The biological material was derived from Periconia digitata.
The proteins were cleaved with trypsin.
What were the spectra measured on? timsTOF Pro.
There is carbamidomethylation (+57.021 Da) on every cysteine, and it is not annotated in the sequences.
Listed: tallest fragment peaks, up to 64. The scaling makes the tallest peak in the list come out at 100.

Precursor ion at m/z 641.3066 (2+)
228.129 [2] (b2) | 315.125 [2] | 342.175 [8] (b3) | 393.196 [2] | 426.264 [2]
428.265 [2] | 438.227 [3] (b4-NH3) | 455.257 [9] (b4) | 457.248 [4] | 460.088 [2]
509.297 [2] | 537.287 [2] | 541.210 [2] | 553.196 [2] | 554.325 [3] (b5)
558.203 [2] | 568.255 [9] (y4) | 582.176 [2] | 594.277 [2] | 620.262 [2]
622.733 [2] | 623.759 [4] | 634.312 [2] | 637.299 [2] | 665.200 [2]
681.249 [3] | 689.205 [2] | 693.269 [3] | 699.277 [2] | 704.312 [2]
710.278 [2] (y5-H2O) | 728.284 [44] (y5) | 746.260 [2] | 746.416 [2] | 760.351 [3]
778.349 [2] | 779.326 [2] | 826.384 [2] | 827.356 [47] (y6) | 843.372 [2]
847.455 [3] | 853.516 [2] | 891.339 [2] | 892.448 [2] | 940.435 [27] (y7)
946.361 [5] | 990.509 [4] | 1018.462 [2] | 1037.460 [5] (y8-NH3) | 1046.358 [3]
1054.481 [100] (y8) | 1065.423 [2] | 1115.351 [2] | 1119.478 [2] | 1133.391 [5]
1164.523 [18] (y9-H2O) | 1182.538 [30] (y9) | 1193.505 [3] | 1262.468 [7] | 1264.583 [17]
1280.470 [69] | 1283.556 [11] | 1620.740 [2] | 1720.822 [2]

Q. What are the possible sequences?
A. VQNLVCEYEK
Reliability: very high

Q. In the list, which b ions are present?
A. b2, b3, b4 and b5.

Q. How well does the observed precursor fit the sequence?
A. The deviation from the calculated m/z of 641.3108 is -6.6 ppm.

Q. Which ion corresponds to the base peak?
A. That peak, m/z 1054.481, is y8: the last 8 residues (NLVCEYEK), charge 1+.

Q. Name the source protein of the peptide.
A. CRAL-TRIO domain-containing protein (PDIGIT_LOCUS12139, A0A9W4UQL7), residues 155 to 164.